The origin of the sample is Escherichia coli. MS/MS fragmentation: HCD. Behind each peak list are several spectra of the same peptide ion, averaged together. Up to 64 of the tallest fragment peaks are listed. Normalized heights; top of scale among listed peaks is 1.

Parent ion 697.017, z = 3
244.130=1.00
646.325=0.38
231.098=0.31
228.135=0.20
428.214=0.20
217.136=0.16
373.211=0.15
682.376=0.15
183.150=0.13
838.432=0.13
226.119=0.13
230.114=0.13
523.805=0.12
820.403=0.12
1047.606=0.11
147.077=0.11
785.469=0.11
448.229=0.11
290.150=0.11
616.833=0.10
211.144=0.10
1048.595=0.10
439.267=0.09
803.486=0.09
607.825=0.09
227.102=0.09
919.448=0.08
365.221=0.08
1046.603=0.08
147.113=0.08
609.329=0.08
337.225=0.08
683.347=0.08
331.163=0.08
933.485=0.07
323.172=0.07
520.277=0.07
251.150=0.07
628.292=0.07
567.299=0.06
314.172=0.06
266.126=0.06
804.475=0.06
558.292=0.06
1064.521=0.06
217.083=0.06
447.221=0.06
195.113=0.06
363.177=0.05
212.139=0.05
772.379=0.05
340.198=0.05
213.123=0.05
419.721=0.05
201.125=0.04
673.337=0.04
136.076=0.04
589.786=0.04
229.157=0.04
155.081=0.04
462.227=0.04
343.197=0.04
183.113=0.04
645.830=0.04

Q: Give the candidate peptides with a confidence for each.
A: M[+15.9949]QHSLGKLNMLHYFPEK
Probability correct: 0.85
Competing matches: MQHSLGKLNM[+15.9949]LHYFPEK, 0.10
Localization is not certain.

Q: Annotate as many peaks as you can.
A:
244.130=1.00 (unknown)
646.325=0.38 (y10 2+)
231.098=0.31 (unknown)
228.135=0.20 (unknown)
428.214=0.20 (unknown)
217.136=0.16 (unknown)
373.211=0.15 (y3)
682.376=0.15 (unknown)
183.150=0.13 (unknown)
838.432=0.13 (unknown)
226.119=0.13 (unknown)
230.114=0.13 (unknown)
523.805=0.12 (unknown)
820.403=0.12 (y6)
1047.606=0.11 (unknown)
147.077=0.11 (unknown)
785.469=0.11 (unknown)
448.229=0.11 (unknown)
290.150=0.11 (unknown)
616.833=0.10 (unknown)
211.144=0.10 (unknown)
1048.595=0.10 (unknown)
439.267=0.09 (unknown)
803.486=0.09 (unknown)
607.825=0.09 (unknown)
227.102=0.09 (unknown)
919.448=0.08 (unknown)
365.221=0.08 (unknown)
1046.603=0.08 (unknown)
147.113=0.08 (y1)
609.329=0.08 (unknown)
337.225=0.08 (unknown)
683.347=0.08 (y5)
331.163=0.08 (unknown)
933.485=0.07 (y7)
323.172=0.07 (unknown)
520.277=0.07 (y4)
251.150=0.07 (unknown)
628.292=0.07 (unknown)
567.299=0.06 (unknown)
314.172=0.06 (unknown)
266.126=0.06 (unknown)
804.475=0.06 (unknown)
558.292=0.06 (unknown)
1064.521=0.06 (y8)
217.083=0.06 (unknown)
447.221=0.06 (unknown)
195.113=0.06 (unknown)
363.177=0.05 (unknown)
212.139=0.05 (unknown)
772.379=0.05 (unknown)
340.198=0.05 (unknown)
213.123=0.05 (unknown)
419.721=0.05 (unknown)
201.125=0.04 (unknown)
673.337=0.04 (unknown)
136.076=0.04 (imm(Y))
589.786=0.04 (y9 2+)
229.157=0.04 (unknown)
155.081=0.04 (unknown)
462.227=0.04 (unknown)
343.197=0.04 (unknown)
183.113=0.04 (unknown)
645.830=0.04 (unknown)

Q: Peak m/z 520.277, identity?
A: The ion y4 gives the peak at m/z 520.277; it corresponds to the last 4 residues (FPEK), charge 1+.

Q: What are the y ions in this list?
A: y1, y3, y4, y5, y6, y7, y8, y9 and y10.